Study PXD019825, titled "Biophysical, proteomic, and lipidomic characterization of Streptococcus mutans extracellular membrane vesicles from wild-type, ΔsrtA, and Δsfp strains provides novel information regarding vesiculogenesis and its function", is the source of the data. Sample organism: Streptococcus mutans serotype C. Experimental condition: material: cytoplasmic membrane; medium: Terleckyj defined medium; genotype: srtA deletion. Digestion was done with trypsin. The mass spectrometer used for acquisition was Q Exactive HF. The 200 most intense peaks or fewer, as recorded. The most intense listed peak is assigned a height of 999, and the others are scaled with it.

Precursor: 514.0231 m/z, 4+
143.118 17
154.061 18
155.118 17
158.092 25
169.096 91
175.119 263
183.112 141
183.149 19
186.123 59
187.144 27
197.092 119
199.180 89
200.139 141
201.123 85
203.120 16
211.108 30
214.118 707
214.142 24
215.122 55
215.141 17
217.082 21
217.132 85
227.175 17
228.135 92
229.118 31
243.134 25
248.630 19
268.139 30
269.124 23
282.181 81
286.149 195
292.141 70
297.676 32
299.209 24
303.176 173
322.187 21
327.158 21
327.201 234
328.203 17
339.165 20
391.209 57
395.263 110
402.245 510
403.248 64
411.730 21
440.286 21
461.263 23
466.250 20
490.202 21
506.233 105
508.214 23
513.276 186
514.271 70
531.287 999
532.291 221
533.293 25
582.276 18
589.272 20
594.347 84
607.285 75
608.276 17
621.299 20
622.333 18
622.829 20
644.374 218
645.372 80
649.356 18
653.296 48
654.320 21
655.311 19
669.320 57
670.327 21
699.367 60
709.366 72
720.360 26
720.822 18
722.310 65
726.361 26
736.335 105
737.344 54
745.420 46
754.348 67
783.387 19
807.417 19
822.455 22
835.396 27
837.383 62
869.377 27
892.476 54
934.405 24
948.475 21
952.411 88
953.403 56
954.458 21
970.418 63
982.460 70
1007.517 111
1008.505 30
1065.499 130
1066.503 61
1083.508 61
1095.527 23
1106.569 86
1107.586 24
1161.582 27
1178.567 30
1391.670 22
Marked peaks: 175.119 (y1 +R), 303.176 (y2 +Q), 402.245 (y3 +V), 531.287 (y4 +E), 644.374 (y5 +I), 745.420 (y6 +T), 892.476 (y7 +F), 1007.517 (y8 +D), 1106.569 (y9 +V), 622.333 (y10 2+ +H), 699.367 (y12 2+ +PG), 214.118 (b2 +VN), 327.201 (b3 +I), 440.286 (b4 +I), 1161.582 (b11), 158.092 (y1-NH3), 286.149 (y2-NH3), 513.276 (y4-H2O), 197.092 (b2-NH3), 1391.670 (b13-H2O), 186.123 (a2), 299.209 (a3), 199.180 (internal-II-CO), 200.139 (internal-NI-CO), 201.123 (internal-ID-CO), 217.082 (internal-DT), 227.175 (internal-II), 228.135 (internal-NI), 229.118 (internal-ID), 243.134 (internal-IE), 292.141 (internal-PGH), 391.209 (internal-PGHV), 506.233 (internal-PGHVD), 215.122 (b2 13C), 328.203 (b3 13C), 403.248 (y3 13C), 532.291 (y4 13C), 533.293 (y4 13C2), 622.829 (y10 2+ 13C), 645.372 (y5 13C)
Possible peptides:
  VNIIDTPGHVDFTIEVQR | 99%
Formula: C91H145N25O29 | Precursor mass error: -0.3 ppm | Explained intensity: 66% | Backbone bonds with an ion: 14 of 17 | Source protein: Elongation factor G (fusA, Q8DVV4) | Organism: Streptococcus mutans | Order not fixed by the main ion series: V1-N2, D5-T6, P7-G8